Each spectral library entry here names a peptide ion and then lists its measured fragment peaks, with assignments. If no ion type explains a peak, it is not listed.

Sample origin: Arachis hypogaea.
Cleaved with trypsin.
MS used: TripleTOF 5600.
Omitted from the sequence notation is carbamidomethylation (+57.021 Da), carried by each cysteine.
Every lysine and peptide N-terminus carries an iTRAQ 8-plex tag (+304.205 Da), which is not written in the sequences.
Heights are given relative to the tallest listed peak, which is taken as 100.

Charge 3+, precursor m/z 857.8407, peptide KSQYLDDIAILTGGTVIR
175.12 49 y1
548.36 100 y11-18^2+
703.41 27 y7
810.44 25 y15^2+
816.48 19 y8
821.97 22 b9^2+
1000.61 31 y10
1115.67 19 b4
1343.76 21 y13
1343.78 25 b6
1458.79 90 b7
1571.89 20 b8
Match confidence: 99%

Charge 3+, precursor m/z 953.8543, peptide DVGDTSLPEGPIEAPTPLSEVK
420.24 70 b1
451.31 100 y1
494.26 17 int(PEGPI)
519.30 25 b2
550.39 32 y2
576.33 15 b3
679.44 15 y3
691.35 44 b4
766.46 32 y4
792.39 16 b5
861.43 51 b6-18
879.44 84 b6
974.51 37 b7-18
976.59 26 y6
992.53 97 b7
1174.69 27 y8
1218.60 28 b9
1245.72 19 y9
1275.61 38 b10
Match confidence: 99%

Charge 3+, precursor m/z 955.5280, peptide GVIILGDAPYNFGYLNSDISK
136.08 38 immonium Y
286.14 13 int(LGD)
305.21 25 whole tag
362.23 17 b1
375.17 17 int(PYN)
451.32 71 y1
461.30 40 b2
538.35 49 y2
574.38 100 b3
651.42 15 y3
687.47 72 b4
749.43 14 y4-17
800.54 24 b5
853.49 16 y5
854.43 16 y12-17^2+
967.55 24 y6
972.62 31 b7
1043.65 55 b8
Match confidence: 99%

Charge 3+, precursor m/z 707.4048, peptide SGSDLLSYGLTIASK
136.07 91 immonium Y
272.16 18 int(GLT)
308.12 10 int(SYG)
392.25 11 b1
451.31 57 y1
538.36 29 y2
609.38 100 y3
651.32 94 b4
722.48 24 y4
764.40 66 b5
823.53 15 y5
849.49 11 a6
877.48 46 b6
946.51 55 b7-18
964.52 29 b7
1109.58 11 b8-18
1184.60 33 b9
Match confidence: 99%

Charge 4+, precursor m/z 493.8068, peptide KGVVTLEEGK
102.05 19 immonium E
451.31 43 y1
508.34 64 y2
547.35 16 b5^2+
619.37 10 y3-18
637.38 33 y3
737.52 43 b1
766.42 12 y4
794.53 100 b2
865.60 81 a3
893.59 91 b3
964.66 18 a4
992.66 56 b4
1075.69 68 b5-18
1093.73 33 b5
1206.80 14 b6
1335.81 14 b7
Match confidence: 99%